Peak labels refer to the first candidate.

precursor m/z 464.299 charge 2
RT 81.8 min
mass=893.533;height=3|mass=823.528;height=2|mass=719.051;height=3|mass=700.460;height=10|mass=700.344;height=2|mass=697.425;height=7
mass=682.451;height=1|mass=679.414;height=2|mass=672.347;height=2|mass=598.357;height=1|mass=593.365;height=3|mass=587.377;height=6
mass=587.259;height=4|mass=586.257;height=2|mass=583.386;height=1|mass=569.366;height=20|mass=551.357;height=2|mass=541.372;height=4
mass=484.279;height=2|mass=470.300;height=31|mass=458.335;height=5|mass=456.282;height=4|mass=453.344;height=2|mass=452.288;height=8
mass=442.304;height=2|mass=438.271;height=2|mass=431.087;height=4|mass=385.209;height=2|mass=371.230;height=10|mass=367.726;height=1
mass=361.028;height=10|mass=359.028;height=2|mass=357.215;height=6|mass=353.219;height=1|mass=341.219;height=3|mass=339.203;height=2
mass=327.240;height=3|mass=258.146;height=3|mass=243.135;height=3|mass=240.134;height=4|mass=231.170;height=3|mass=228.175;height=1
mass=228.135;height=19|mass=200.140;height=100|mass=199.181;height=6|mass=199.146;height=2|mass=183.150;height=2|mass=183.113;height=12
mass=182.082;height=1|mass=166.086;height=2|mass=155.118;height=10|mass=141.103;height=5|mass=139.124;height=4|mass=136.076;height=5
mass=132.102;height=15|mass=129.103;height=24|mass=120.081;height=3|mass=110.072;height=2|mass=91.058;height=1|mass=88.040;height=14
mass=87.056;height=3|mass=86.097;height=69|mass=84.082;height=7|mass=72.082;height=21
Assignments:
* 72.082 = immonium V
* 84.082 = immonium K-NH3
* 86.097 = immonium L/I
* 87.056 = a1
* 132.102 = y1
* 199.146 = internal VV
* 200.140 = a2
* 228.135 = b2
* 231.170 = y2
* 240.134 = internal EK-H2O
* 243.135 = internal LE
* 258.146 = internal EK
* 327.240 = internal KVV
* 339.203 = internal EKV-H2O
* 341.219 = b3
* 353.219 = internal LEK-H2O
* 357.215 = internal EKV
* 371.230 = internal LEK
* 456.282 = internal EKVV
* 458.335 = y4
* 470.300 = internal LEKV
* 569.366 = y5-H2O
* 587.377 = y5
* 598.357 = b5
* 679.414 = b6-H2O
* 682.451 = y6-H2O
* 697.425 = b6
* 700.460 = y6
Call: NILEKVVL
Conf.: confident
Close rivals: n/a
Formula: C43H78N10O12
Calculated mass: 926.5801 Da
Intensity explained: 70%
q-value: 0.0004
From protein: F-box only protein 32 (FBXO32, Q969P5)
Residues: 147-154
Organism: Homo sapiens
Precursor neutral mass: 926.583 Da
Residues whose order the peaks leave open: N1-I2

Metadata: Material from Homo sapiens was analysed. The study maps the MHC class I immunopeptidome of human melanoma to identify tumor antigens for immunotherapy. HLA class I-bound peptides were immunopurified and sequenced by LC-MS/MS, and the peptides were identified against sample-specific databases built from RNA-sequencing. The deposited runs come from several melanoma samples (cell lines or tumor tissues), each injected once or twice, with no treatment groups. Sample details: extract: MHC class I immunoprecipitated peptides. A protease was not used on the sample before the peptides were measured. The mass spectrometer was orbitrap.